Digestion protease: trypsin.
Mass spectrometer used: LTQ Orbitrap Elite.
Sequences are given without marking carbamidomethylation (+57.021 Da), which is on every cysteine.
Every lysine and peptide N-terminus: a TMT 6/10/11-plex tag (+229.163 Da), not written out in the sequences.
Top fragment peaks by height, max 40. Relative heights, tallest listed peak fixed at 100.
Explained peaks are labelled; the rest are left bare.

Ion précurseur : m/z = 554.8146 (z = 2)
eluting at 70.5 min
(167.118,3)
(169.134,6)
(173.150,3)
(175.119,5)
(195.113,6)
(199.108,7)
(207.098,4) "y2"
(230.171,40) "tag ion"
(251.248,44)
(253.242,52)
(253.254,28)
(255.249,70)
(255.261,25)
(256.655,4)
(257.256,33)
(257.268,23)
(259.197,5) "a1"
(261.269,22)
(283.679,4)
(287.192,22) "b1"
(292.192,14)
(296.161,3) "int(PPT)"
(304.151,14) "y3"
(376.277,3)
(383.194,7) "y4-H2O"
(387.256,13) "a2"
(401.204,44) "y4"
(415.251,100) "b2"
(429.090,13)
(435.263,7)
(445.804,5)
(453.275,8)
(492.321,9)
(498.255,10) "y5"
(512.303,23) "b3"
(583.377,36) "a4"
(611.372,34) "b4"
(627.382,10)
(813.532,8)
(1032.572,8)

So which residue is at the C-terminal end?
S, that is, serine.

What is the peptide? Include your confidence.
GQPVPPPTS
Certainty: high
Alternatives: none

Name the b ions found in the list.
b1, b2, b3 and b4.

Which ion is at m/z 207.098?
m/z 207.098 is assigned as y2, that is, the last 2 residues (TS), charge 1+.